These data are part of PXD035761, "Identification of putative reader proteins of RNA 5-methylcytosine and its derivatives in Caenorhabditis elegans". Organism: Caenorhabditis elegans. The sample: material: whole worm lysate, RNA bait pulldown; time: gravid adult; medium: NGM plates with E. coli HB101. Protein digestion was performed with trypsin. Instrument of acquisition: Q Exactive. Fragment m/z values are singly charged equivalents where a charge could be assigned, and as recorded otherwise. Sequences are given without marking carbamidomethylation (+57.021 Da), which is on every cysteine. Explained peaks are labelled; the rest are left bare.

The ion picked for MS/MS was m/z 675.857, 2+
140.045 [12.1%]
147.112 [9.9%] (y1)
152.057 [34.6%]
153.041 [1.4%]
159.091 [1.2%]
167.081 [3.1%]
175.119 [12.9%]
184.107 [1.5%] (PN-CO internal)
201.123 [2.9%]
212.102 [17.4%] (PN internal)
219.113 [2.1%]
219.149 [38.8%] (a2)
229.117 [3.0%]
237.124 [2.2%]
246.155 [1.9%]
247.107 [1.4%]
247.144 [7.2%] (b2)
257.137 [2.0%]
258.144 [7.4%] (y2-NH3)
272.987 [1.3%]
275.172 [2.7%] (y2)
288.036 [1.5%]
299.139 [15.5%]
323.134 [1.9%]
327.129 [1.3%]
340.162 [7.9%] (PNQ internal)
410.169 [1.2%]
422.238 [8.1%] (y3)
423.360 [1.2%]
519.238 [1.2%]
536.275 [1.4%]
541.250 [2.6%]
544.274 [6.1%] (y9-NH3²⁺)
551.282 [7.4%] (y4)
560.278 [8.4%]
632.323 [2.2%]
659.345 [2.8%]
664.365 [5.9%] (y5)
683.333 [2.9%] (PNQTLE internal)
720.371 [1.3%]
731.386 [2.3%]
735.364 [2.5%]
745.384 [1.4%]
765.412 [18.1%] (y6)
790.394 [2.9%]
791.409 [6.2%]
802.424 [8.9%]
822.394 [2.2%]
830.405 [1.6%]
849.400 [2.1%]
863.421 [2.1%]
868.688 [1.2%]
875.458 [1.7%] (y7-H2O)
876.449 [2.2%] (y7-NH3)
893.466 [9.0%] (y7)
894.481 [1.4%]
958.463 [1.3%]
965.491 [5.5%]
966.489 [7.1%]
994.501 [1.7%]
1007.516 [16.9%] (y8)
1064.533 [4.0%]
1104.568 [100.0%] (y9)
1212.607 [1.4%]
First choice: FVPNQTLEFQK (near certain, 99%)
Modifications: none
Formula: C63H95N15O18
Intensity explained: 60%
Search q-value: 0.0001
Species: Caenorhabditis elegans
Neutral mass: 1349.699 Da